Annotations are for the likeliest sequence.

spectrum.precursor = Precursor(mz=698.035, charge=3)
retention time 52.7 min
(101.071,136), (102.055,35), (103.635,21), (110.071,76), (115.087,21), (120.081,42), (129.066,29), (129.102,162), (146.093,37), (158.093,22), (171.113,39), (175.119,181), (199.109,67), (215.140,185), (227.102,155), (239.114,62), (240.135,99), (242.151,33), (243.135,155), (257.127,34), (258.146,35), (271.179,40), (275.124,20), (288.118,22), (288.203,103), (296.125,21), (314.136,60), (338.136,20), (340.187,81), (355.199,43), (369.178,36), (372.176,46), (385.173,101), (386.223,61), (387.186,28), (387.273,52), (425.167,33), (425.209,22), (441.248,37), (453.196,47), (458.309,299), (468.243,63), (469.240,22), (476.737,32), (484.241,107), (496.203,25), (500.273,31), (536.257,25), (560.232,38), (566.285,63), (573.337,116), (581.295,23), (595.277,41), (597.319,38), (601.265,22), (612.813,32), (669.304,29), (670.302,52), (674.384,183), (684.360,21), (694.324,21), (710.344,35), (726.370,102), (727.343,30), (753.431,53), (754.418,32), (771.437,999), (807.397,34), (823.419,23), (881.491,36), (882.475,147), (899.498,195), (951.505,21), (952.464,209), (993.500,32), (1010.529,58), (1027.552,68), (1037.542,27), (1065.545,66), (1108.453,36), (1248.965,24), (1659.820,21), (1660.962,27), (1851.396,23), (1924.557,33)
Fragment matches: 175.119 y1 +R; 288.203 y2 +I; 387.273 y3 +V; 458.309 y4 +A; 573.337 y5 +D; 674.384 y6 +T; 771.437 y7 +P; 386.223 y7^2+; 899.498 y8 +Q; 1027.552 y9 +Q; 243.135 b2 +IE; 372.176 b3 +E; 500.273 b4 +K; 597.319 b5 +P; 726.370 b6 +E; 823.419 b7 +P; 952.464 b8 +E; 476.737 b8^2+; 1065.545 b9 +L; 158.093 y1-17; 271.179 y2-17; 753.431 y7-18; 754.418 y7-17; 881.491 y8-18; 882.475 y8-17; 441.248 y8-18^2+; 1010.529 y9-17; 215.140 a2; 171.113 int(AV); 199.109 int(PT); 227.102 int(PE); 240.135 int(EK-18); 242.151 int(LQ); 257.127 int(QQ); 258.146 int(EK); 288.118 int(TDA); 296.125 int(PTD-18); 314.136 int(PTD); 340.187 int(PEL); 355.199 int(EKP); 369.178 int(EEK-18); 385.173 int(PTDA); 387.186 int(EEK); 453.196 int(PEPE); 468.243 int(PELQ); 484.241 int(EEKP); 566.285 int(PEPEL); 101.071 Q immonium; 102.055 E immonium
Assignment: IEEKPEPELQQPTDAVIR (very high, 99%)
Monoisotopic mass: 2091.0848 Da; Bonds covered: 16 of 17; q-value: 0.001; Observed mass: 2091.083 Da; Order not fixed by the main ion series: I1-E2

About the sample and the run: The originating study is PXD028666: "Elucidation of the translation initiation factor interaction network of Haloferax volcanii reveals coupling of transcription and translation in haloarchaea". The sample under study is from Haloferax volcanii. Recorded for this sample: material: cytoplasmic extract, nickel affinity eluate; extract: His6-tag co-affinity isolation, tryptic digest. Proteolytic enzyme: trypsin. Which instrument and fragmentation? LTQ Orbitrap Velos and HCD.